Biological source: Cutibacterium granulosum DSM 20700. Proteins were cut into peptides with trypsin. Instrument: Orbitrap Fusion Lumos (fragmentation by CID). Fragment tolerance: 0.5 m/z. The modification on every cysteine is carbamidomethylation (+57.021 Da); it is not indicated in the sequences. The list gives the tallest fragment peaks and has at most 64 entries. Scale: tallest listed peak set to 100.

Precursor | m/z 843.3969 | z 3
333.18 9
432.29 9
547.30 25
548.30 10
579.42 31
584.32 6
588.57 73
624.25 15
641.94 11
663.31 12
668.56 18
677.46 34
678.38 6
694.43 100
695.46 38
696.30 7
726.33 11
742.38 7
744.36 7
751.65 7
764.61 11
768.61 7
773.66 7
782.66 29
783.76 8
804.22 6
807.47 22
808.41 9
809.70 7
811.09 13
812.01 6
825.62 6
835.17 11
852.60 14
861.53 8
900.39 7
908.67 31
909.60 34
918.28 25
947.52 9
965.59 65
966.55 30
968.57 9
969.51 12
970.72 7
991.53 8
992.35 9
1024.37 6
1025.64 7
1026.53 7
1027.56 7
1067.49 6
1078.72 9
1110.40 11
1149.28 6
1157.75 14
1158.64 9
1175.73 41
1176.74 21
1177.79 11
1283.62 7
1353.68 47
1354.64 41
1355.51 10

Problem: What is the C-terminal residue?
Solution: R = arginine.

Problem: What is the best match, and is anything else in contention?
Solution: SSYTNHFGSEGDAPIGTIFDVTGR
Estimated probability: 99%
Other candidates: none in contention

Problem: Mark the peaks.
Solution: [(333.18, "y3 +TGR"), (432.29, "y4 +V"), (547.30, "y5 +D"), (694.43, "y6 +F"), (807.47, "y7 +I"), (908.67, "y8 +T"), (965.59, "y9 +G"), (1078.72, "y10 +I"), (1175.73, "y11 +P"), (588.57, "y11^2"), (624.25, "y12^2 +A"), (1110.40, "b10"), (584.32, "b11^2 +G"), (641.94, "b12^2 +D"), (1353.68, "b13 +A"), (677.46, "b13^2"), (782.66, "b15^2 +PI"), (811.09, "b16^2 +G"), (861.53, "b17^2 +T"), (918.28, "b18^2 +I"), (991.53, "b19^2 +F"), (1149.28, "b22^2 +DVT"), (947.52, "y9-H2O"), (1157.75, "y11-H2O"), (668.56, "b13-H2O^2"), (852.60, "b17-H2O^2"), (548.30, "y5 isotope"), (695.46, "y6 isotope"), (808.41, "y7 isotope"), (966.55, "y9 isotope"), (1176.74, "y11 isotope"), (1354.64, "b13 isotope")]

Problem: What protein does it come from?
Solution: SH3b domain-containing protein (L860_00780, A0A9X5R1I5), residues 143 to 166.